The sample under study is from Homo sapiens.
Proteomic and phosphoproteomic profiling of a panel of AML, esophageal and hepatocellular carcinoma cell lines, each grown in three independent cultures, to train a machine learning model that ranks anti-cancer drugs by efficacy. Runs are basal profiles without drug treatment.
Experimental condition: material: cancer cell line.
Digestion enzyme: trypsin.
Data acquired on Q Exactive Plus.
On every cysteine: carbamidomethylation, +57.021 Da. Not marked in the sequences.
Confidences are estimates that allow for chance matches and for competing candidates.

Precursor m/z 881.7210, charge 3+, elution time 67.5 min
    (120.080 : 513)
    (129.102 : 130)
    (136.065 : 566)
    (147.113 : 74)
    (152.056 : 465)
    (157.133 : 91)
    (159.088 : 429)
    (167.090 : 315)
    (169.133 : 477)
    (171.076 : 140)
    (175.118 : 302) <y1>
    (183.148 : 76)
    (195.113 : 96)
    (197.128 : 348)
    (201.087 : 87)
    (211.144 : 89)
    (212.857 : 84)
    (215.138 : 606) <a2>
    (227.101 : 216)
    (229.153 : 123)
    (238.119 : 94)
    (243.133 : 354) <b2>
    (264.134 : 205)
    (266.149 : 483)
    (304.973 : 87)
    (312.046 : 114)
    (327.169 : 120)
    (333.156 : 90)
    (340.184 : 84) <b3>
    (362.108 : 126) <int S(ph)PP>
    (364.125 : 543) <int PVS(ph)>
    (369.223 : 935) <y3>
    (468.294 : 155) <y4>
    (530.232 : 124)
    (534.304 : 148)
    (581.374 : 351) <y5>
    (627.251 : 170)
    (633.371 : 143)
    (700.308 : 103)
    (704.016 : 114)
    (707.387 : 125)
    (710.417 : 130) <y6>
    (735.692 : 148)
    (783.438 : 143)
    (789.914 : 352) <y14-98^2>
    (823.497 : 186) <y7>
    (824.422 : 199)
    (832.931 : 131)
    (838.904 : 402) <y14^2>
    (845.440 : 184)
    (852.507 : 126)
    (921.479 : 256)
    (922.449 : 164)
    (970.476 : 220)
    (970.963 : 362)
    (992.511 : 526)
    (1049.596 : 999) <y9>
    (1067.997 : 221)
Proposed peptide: LEPVS(ph)PPS(ph)PPHT(ph)DPELELVPPR
Confidence: fairly confident, 95%
Other candidates: none
Modified residues: phosphorylation on S5, phosphorylation on S8 and phosphorylation on T12
Molecular formula: C109H174N27O43P3
Calculated mass: 2642.1472 Da
Share of listed intensity explained: 38%
Bonds covered: 10 of 21
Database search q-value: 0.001
From protein: Nuclear receptor corepressor 2 (NCOR2, Q9Y618)
Location: 145-166
Taxon: Homo sapiens
Order taken from the database: L1-E2, V4-S8, P9-D13, P14-E15